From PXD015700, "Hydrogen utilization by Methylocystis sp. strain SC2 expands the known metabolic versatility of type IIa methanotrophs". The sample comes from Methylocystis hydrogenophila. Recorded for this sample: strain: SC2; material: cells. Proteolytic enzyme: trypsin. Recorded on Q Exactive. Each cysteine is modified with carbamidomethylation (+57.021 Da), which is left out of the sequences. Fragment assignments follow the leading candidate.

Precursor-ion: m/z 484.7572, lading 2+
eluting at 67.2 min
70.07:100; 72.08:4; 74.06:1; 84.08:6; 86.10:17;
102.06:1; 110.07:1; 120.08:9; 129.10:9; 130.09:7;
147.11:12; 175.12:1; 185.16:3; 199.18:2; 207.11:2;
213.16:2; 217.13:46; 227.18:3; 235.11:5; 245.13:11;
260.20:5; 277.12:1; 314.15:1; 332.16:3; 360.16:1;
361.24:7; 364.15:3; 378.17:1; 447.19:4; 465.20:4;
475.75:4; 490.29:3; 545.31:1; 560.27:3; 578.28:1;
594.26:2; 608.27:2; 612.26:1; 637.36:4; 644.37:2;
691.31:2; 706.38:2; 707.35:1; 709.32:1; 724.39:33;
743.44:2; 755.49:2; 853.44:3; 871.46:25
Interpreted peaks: y1 +K = 147.11; y2 +L = 260.20; y3 +T = 361.24; y4 +E = 490.29; y5 +F = 637.36; y6 +S = 724.39; y7 +F = 871.46; b2 +PF = 245.13; b3 +S = 332.16; b5 +FE = 608.27; b6 +T = 709.32; y1-H2O = 129.10; y1-NH3 = 130.09; y6-H2O = 706.38; y7-H2O = 853.44; b3-H2O = 314.15; b6-H2O = 691.31; a2 = 217.13; precursor-H2O++ = 475.75; FS-CO internal = 207.11; FS internal = 235.11; FE internal = 277.12; FET-H2O internal = 360.16; SFE internal = 364.15; FET internal = 378.17; SFET internal = 465.20; imm(P) = 70.07; imm(T) = 74.06; imm(K-NH3) = 84.08; imm(L/I) = 86.10; imm(E) = 102.06; imm(F) = 120.08
Peptide call: PFSFETLK
Est. probability: 99%
Error: -1.7 ppm; Explained intensity: 90%; Backbone bonds with an ion: 7 of 7; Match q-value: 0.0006